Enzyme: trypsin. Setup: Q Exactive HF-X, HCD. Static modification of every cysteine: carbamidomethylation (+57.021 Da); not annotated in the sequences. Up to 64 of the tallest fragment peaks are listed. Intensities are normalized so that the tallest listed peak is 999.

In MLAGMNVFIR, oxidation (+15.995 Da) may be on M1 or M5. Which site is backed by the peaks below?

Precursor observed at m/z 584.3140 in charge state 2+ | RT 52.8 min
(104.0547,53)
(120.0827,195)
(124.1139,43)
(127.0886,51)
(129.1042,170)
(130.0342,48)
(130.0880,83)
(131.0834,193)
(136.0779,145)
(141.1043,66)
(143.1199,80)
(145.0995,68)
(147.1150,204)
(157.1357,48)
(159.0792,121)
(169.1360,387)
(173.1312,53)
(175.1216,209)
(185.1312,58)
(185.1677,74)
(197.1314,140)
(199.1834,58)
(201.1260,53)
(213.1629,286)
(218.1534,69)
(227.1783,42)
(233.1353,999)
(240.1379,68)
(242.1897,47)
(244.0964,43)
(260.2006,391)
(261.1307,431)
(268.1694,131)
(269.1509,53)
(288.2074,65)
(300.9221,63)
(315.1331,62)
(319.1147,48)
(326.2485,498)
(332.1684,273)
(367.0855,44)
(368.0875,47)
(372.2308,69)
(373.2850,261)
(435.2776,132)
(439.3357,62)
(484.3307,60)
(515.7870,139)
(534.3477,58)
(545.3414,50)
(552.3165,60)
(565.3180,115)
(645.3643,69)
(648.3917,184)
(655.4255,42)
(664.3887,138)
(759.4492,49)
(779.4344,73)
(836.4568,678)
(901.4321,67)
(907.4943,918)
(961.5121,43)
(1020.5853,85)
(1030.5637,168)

The site turns out to be M1: M[+15.9949]LAGMNVFIR. The signal assigned to b2 at 261.1307, y7 at 836.4568 and y8 at 907.4943 is compatible with M1 and not with M5.

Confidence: 99%
Peak identities:
  104.0547 imm(M)
  120.0827 imm(F)
  157.1357 LA-CO internal
  175.1216 y1
  185.1312 LA internal
  197.1314 b2-CH4SO
  233.1353 a2
  261.1307 b2
  268.1694 b3-CH4SO
  288.2074 y2
  332.1684 b3
  435.2776 y3
  534.3477 y4
  552.3165 precursor-CH4SO(2+)
  648.3917 y5
  779.4344 y6
  836.4568 y7
  907.4943 y8
  1020.5853 y9